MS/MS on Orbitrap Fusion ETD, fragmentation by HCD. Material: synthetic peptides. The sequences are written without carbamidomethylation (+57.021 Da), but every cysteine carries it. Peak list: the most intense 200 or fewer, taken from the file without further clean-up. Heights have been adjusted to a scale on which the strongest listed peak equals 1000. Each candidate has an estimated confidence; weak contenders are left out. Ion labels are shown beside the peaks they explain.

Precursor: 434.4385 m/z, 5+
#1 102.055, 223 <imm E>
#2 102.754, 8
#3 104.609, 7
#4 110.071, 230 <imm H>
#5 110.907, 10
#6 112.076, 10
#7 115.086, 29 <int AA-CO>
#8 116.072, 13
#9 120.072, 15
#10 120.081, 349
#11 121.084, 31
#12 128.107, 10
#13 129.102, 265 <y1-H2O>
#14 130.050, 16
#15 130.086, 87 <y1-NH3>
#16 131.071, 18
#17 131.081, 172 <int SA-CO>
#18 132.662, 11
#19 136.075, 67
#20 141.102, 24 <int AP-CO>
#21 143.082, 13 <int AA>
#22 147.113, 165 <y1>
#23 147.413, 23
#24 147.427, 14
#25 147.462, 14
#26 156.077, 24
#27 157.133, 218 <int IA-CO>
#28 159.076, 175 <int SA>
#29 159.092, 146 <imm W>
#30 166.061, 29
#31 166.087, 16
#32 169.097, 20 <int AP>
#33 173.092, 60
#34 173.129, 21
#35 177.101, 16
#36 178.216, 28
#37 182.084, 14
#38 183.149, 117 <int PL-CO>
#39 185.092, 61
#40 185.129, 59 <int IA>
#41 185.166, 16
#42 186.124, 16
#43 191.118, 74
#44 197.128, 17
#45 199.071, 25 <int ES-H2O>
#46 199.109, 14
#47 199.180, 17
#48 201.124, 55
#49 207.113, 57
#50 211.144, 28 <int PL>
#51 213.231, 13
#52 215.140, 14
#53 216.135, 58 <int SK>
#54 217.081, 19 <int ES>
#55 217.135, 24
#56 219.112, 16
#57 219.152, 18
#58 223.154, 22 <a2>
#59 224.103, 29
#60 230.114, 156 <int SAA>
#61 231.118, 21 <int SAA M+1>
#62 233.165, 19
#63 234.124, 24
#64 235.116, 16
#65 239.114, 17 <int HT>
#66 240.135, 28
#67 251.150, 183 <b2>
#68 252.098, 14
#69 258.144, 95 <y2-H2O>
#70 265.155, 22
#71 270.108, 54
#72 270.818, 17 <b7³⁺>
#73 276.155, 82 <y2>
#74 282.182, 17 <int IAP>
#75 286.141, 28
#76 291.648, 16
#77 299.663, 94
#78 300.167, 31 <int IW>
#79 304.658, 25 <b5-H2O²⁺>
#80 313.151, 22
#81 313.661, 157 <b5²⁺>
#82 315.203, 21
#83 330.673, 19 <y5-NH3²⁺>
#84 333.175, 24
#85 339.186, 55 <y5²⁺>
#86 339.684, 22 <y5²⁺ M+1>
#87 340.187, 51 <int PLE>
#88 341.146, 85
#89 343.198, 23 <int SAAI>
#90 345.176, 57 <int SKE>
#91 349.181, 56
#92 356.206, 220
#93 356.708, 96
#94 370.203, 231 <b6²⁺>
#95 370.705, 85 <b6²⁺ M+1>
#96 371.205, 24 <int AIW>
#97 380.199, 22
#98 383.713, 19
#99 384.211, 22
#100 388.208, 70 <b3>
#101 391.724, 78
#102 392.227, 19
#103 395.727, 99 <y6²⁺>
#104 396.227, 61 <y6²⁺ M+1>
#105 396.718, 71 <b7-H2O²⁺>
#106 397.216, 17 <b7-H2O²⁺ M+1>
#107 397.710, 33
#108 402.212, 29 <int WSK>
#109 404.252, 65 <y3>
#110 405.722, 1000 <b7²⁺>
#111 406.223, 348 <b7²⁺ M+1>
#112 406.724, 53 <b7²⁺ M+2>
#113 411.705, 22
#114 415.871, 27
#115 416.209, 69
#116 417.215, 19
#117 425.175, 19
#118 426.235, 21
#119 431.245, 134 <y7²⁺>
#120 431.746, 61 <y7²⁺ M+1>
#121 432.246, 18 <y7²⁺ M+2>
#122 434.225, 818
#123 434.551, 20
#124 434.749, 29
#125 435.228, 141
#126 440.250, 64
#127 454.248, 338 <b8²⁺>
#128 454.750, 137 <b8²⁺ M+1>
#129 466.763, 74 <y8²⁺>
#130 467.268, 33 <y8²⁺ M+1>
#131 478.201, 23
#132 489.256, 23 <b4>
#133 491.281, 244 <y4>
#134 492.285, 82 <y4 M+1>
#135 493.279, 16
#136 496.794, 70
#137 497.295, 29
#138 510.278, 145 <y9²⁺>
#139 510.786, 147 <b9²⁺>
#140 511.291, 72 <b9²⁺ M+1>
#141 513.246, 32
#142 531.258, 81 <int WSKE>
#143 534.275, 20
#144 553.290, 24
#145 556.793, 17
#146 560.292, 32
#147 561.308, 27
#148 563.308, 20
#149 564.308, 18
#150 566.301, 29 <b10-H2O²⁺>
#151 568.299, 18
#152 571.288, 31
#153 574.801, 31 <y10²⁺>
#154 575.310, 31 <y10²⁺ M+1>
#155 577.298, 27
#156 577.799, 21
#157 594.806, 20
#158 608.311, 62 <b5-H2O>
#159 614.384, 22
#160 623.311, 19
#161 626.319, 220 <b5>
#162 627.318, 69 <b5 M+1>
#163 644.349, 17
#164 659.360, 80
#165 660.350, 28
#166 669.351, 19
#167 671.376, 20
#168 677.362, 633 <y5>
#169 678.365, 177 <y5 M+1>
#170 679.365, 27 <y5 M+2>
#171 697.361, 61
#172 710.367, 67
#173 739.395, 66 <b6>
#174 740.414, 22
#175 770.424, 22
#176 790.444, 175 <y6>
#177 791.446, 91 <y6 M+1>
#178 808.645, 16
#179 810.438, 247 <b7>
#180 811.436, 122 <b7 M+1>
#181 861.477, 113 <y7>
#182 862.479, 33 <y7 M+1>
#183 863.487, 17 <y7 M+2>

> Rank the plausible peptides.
{"LHHTHIAPLESAAIWSKEK": 0.99}

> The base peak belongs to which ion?
m/z 405.722 is b7²⁺: the first 7 residues (LHHTHIA), charge 2+.

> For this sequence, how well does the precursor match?
A theoretical m/z of 434.4380 puts the error at +1.1 ppm.